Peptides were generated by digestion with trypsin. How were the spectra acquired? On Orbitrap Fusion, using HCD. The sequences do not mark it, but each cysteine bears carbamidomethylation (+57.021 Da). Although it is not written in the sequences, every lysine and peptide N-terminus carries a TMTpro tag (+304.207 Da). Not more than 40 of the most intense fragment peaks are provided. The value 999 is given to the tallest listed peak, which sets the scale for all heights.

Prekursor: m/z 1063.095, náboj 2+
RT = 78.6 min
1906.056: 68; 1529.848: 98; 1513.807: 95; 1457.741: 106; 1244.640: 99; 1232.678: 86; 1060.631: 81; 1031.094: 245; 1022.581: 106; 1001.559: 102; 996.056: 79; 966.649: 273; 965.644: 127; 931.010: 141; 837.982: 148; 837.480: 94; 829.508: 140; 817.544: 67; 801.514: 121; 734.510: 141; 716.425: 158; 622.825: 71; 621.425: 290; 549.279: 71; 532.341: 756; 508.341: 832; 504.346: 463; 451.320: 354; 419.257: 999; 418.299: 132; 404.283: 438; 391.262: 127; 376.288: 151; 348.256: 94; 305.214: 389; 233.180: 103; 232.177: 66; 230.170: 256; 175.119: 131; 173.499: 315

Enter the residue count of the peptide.
A total of 14 residues.

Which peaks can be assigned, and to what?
{"305.214": "cleaved tag", "391.262": "a1", "419.257": "b1", "451.320": "y1", "504.346": "a2", "508.341": "y2", "532.341": "b2", "621.425": "y3", "716.425": "b4", "734.510": "y4", "801.514": "a5", "817.544": "y5-CH4SO", "829.508": "b5", "1001.559": "b7", "1031.094": "prec-CH4SO^2", "1060.631": "y7-CH4SO", "1232.678": "y9-CH4SO", "1244.640": "b9", "1529.848": "y12-CH4SO"}

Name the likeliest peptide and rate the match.
NLPSLGDNEM[Oxidation]LIGK
Posterior probability: 99%

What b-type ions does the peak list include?
b1, b2, b4, b5, b7 and b9.

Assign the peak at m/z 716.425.
The identity of the m/z 716.425 peak is b4: the first 4 residues (NLPS), charge 1+.

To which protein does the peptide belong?
Solute carrier family 7, member 14 (Slc7a14, D3ZSU3), residues 485 to 498.

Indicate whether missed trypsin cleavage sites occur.
None.